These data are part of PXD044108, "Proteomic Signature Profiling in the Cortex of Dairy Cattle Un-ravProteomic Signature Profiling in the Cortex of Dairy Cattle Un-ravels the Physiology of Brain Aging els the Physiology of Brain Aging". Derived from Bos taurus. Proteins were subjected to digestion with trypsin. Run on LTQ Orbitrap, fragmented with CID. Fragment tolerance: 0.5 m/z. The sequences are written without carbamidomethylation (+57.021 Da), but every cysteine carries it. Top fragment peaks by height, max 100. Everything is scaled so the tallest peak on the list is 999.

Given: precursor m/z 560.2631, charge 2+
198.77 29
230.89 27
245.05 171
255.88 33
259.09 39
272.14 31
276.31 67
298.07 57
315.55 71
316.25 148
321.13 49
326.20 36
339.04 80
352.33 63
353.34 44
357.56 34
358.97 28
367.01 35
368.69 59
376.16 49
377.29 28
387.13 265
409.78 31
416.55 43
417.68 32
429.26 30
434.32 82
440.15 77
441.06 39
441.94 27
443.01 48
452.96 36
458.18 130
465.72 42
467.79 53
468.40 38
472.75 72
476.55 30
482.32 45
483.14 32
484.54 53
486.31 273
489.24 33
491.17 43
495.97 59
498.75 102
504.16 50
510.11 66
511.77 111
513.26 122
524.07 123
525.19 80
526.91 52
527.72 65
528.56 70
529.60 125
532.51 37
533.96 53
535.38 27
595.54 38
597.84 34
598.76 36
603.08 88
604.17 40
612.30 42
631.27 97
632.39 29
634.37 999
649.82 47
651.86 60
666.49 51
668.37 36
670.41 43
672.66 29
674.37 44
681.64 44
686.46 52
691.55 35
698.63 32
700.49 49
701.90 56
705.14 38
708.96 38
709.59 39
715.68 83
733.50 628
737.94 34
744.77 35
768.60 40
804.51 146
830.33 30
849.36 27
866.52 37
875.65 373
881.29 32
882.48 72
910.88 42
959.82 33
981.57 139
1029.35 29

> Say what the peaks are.
245.05 b2; 276.31 y2; 316.25 b3; 377.29 y3; 387.13 b4; 434.32 y4; 486.31 b5; 634.37 y6; 668.37 b7-H2O; 686.46 b7; 733.50 y7; 804.51 y8; 875.65 y9

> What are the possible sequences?
DEAAVAEGTEK
Estimated probability: 99%

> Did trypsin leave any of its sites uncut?
Missed cleavages: none.

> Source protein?
Neuromodulin (GAP43, P06836), residues 70 to 80.

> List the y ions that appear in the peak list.
y2, y3, y4, y6, y7, y8 and y9.